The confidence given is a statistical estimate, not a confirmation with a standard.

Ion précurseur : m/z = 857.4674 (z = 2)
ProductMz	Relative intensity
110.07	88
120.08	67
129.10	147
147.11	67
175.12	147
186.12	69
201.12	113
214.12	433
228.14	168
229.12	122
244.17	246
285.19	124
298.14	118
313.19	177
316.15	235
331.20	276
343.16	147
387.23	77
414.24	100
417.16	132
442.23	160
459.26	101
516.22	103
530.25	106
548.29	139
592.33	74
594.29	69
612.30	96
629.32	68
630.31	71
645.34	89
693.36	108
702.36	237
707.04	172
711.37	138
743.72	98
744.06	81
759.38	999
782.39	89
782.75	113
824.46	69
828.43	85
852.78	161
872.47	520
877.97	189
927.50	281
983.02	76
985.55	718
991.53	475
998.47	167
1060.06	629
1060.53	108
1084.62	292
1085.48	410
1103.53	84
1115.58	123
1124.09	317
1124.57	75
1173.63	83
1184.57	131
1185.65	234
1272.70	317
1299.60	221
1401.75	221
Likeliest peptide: GGVVESTVLLGGWQSPK
Conf.: confident
Modified residues: none
Formula: C77H124N20O24
Calculated mass: 1712.9097 Da
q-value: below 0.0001
Residues the ladder does not order: G1-V3, S6-T7
Peak annotations:
- y1-H2O, 129.10
- y1, 147.11
- a3, 186.12
- b3, 214.12
- int(LGG), 228.14
- int(VE), 229.12
- y2, 244.17
- a4, 285.19
- b4, 313.19
- y3, 331.20
- a5, 414.24
- b5, 442.23
- y4, 459.26
- b7-H2O, 612.30
- b7, 630.31
- y5, 645.34
- y6, 702.36
- b8-H2O, 711.37
- y7, 759.38
- b9-H2O, 824.46
- y8, 872.47
- y9, 985.55
- y10, 1084.62
- y12, 1272.70
- y13, 1401.75
Probable co-eluting peptide: ISDVDVSSEMTEFVR [z=2] - y1 175.12, b2 201.12, b3 316.15, b5 530.25, y6 782.39, y8 998.47, y10 1184.57, y11 1299.60

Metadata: The study covers Nitratidesulfovibrio vulgaris str. Hildenborough and Methanococcus maripaludis S2. Stationary-phase cells pelleted, washed, sonicated in Tris; 100 µg protein reduced, alkylated and trypsin-digested by protein aggregation capture; peptides analysed by EASY nanoLC1000 with Orbitrap Exploris 480 MS/MS, label-free. Experimental condition: material: whole cells; medium: CCMA medium, anaerobic, 37 °C; time: stationary phase. Digested with trypsin. Mass spectrometer Orbitrap Exploris 480, fragmentation HCD.